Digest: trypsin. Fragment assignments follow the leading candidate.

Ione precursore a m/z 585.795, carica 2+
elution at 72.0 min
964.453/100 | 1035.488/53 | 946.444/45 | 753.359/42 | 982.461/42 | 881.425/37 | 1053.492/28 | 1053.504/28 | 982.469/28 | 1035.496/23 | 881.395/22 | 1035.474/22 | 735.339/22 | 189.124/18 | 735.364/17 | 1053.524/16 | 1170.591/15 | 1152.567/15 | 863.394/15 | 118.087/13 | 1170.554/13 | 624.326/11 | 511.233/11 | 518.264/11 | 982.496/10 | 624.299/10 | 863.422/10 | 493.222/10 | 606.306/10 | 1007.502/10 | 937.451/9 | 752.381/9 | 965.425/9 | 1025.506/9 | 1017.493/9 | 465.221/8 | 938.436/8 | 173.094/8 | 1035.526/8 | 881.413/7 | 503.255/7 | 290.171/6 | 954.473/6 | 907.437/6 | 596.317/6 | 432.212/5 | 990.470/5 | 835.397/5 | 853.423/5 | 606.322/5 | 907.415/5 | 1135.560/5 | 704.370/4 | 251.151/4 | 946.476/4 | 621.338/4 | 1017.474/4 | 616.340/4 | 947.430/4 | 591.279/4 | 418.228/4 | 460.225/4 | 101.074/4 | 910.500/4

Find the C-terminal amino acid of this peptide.
V, that is, valine.

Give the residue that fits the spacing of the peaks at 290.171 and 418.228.
Delta = 128.057; match: glutamine (Q) (residue mass 128.059).

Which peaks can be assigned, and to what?
118.09  y1
189.12  y2
290.17  y3
418.23  y4
910.50  y8
511.23  b4
624.33  b5
753.36  b6
881.41  b7
982.47  b8
1053.50  b9
493.22  b4-H2O
606.31  b5-H2O
735.34  b6-H2O
863.42  b7-H2O
432.21  b7-H2O^2+
964.45  b8-H2O
965.43  b8-NH3
1035.50  b9-H2O
853.42  a7
954.47  a8
1025.51  a9

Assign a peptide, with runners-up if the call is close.
EMLHLEQTAV
Confidence: 0.99